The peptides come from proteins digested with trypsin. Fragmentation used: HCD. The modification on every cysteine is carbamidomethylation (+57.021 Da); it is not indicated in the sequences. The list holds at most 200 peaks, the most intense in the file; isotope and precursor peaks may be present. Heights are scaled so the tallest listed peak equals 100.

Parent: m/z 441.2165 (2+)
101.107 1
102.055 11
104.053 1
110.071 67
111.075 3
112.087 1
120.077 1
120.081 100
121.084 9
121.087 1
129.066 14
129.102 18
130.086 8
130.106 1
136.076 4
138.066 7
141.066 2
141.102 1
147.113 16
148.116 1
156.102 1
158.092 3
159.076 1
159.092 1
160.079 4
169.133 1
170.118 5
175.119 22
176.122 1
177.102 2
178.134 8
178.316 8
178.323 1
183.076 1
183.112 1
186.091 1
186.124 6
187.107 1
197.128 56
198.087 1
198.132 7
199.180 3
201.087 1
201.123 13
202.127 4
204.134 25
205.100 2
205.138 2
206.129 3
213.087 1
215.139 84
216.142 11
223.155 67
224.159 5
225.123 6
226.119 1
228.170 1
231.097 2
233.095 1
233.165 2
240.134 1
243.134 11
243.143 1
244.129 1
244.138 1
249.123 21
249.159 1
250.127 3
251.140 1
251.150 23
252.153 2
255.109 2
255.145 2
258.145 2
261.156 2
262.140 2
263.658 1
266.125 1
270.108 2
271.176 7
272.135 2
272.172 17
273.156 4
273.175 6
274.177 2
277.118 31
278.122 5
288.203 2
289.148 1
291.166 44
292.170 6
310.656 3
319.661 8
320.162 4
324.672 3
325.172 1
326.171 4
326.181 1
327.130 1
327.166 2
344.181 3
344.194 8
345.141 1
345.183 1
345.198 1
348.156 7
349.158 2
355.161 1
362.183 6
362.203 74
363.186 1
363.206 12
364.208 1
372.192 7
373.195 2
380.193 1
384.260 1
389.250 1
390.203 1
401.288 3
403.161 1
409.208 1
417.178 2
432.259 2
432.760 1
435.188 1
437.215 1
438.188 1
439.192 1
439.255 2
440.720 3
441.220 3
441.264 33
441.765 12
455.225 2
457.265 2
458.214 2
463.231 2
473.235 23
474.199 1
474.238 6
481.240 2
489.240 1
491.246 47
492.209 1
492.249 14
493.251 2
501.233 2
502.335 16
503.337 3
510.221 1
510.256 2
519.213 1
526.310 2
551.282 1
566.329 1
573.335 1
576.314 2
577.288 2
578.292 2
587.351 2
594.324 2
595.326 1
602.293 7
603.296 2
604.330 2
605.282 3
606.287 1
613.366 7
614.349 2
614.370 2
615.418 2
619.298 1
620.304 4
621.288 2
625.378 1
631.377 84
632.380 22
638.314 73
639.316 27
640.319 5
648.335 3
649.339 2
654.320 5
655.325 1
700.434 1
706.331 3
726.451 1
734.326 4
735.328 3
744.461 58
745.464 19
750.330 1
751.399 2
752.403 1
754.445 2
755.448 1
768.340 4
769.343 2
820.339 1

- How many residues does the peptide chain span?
  Peptide length = 7 residues.

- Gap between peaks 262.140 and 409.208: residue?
  Spacing 147.068 -> phenylalanine (F), residue mass 147.068.

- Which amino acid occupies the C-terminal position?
  Lysine [K].

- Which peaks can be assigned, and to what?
    147.11 y(1)
  262.14 y(2)
  409.21 y(3)
  510.26 y(4)
  768.34 y(6)
  243.13 b(2)
  129.10 y(1)-H2O
  130.09 y(1)-NH3
  244.13 y(2)-H2O
  492.25 y(4)-H2O
  621.29 y(5)-H2O
  750.33 y(6)-H2O
  225.12 b(2)-H2O
  215.14 a(2)
  344.18 a(3)
  101.11 immonium K
  102.06 immonium E
  120.08 immonium F
  121.08 immonium F iso1
  130.11 y(1)-H2O iso1
  148.12 y(1) iso1
  216.14 a(2) iso1
  244.14 b(2) iso1
  345.18 a(3) iso1
  493.25 y(4)-H2O iso1
  769.34 y(6) iso1

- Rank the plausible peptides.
  LEETFDK (confidence 0.90)
Likely interfering peptide: HIETILR, charge 2, m/z 441.26; its peaks: y(1) 175.12, b(2) 251.15, y(2) 288.20, b(3) 380.19, y(3) 401.29, b(4) 481.24, y(4) 502.34, b(5) 594.32, y(5) 631.38, y(6) 744.46